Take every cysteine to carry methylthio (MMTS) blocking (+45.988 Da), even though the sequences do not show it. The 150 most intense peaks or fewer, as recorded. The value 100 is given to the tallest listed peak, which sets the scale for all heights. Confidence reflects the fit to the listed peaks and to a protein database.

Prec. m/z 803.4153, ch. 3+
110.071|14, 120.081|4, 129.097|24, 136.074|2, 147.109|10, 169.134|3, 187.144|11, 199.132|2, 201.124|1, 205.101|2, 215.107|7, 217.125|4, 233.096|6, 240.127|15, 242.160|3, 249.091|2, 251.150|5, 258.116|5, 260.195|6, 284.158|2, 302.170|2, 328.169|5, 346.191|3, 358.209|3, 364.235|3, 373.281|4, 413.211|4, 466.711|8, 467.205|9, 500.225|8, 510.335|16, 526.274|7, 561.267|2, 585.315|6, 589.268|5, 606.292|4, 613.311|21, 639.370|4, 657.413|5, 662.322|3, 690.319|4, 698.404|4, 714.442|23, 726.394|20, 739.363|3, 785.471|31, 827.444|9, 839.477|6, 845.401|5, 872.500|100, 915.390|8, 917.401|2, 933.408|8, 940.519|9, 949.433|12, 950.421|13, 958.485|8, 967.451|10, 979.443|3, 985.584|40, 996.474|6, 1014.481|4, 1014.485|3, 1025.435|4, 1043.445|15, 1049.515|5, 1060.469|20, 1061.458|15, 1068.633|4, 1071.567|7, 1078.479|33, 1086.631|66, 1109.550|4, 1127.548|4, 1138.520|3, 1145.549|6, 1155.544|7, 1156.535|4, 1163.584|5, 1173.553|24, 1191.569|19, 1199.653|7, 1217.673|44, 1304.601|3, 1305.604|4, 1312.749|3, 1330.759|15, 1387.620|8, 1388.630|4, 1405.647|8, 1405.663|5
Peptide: QKTTM[Oxidation]TNEQLMTISAGFHLLK
ID confidence: secure
Formula: C104H174N28O33S2
Monoisotopic mass: 2407.2240 Da
Mass error: +0.0 ppm
Matched intensity: 62%
Bonds covered: 13 of 20
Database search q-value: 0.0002
Protein match: Serum albumin 2 (EOD39_11471, A0A662YVA5)
Precursor neutral mass: 2407.224 Da
Order taken from the database: Q1-T3, T4-M5, T6-E8, A15-G16, L20-K21
Ion assignments: 110.071 [imm(H)], 120.081 [b2-H2O++], 187.144 [y3++], 201.124 [int IS], 205.101 [int MT-CO], 233.096 [int MT], 249.091 [int TM[Oxidation]], 251.150 [int HL], 260.195 [y2], 302.170 [int TIS], 358.209 [b3], 364.235 [int HLL], 373.281 [y3], 466.711 [b8-H2O++], 467.205 [b8-NH3++], 510.335 [y4], 589.268 [b5-NH3], 606.292 [b5], 657.413 [y5], 690.319 [b6-NH3], 785.471 [y7], 872.500 [y8], 933.408 [b8-NH3], 950.421 [b8], 985.584 [y9], 1014.485 [b9-CH4SO], 1060.469 [b9-H2O], 1061.458 [b9-NH3], 1068.633 [y10-H2O], 1078.479 [b9], 1086.631 [y10], 1173.553 [b10-H2O], 1191.569 [b10], 1199.653 [y11-H2O], 1217.673 [y11], 1304.601 [b11-H2O], 1305.604 [b11-H2O M+1], 1312.749 [y12-H2O], 1330.759 [y12], 1405.647 [b12-H2O]

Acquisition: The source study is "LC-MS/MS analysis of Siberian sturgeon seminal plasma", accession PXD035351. organism=Acipenser baerii. Experimental condition: material: seminal plasma; treatment: LH-RH injection. The enzyme used for digestion was trypsin. Instrument = Orbitrap Exploris 480.